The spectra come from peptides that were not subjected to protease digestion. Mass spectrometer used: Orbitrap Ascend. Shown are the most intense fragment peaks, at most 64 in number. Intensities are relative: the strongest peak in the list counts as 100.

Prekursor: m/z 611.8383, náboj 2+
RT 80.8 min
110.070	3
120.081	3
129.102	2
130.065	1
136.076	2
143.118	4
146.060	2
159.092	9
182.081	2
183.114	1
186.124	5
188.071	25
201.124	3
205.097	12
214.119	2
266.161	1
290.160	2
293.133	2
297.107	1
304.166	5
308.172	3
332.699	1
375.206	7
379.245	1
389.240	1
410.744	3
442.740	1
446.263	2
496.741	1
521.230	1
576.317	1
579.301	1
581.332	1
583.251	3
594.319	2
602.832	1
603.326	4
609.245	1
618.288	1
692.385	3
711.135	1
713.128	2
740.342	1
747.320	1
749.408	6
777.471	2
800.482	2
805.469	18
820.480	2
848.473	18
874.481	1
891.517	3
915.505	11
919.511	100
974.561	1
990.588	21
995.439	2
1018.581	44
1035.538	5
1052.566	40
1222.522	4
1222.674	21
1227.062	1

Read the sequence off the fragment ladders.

The uncharged mass of the precursor at m/z 611.8383 (2+) is 1221.662 Da.

In the y series, reading runs from the C-terminus and begins at water plus a proton (19.018):
y1 205.097: +186.079 = W
y2 304.166: +99.069 = V
y 800.482: +496.316 = a gap, not read here
y 915.505: +115.023 = D
y 1052.566: +137.061 = H
Difference between MH+ and the last y ion: 170.10 = possibly A + V, or G + L/I

b ions: N-terminus first, starting mass one proton (1.007):
b 308.172: +307.165 = a gap, not read here
b 579.301: +271.129 = possibly D + R
b 692.385: +113.084 = L/I
b 805.469: +113.084 = L/I
b 919.511: +114.042 = N
b 1018.581: +99.070 = V
From the end of the b ladder to the whole peptide (MH+, less water): 186.08 = W

Between the cleavages of b 579.301 and y 800.482, by the precursor mass: 156.11 = R

These steps get as far as <gap 170.10>HDRLLNVW, leaving the gaps open. Leu and Ile weigh the same, so both are written L.

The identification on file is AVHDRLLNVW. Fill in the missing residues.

170.10 Da is AV, whose residues add up to 170.106.
The peptide's calculated mass is 1221.662 Da.

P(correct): 0.99
Annotation:
m/z 110.070: immonium H
m/z 143.118: a2+
m/z 159.092: immonium W
m/z 186.124: int. NV-CO
m/z 205.097: y1+
m/z 214.119: int. NV
m/z 290.160: b3-H2O+
m/z 304.166: y2+
m/z 308.172: b3+
m/z 576.317: y9++
m/z 579.301: b5+
m/z 602.832: prec-H2O++
m/z 603.326: prec-NH3++
m/z 692.385: b6+
m/z 777.471: a7+
m/z 800.482: y6+
m/z 805.469: b7+
m/z 891.517: a8+
m/z 915.505: y7+
m/z 919.511: b8+
m/z 990.588: a9+
m/z 1018.581: b9+
m/z 1035.538: y8-NH3+
m/z 1052.566: y8+
m/z 1222.674: prec+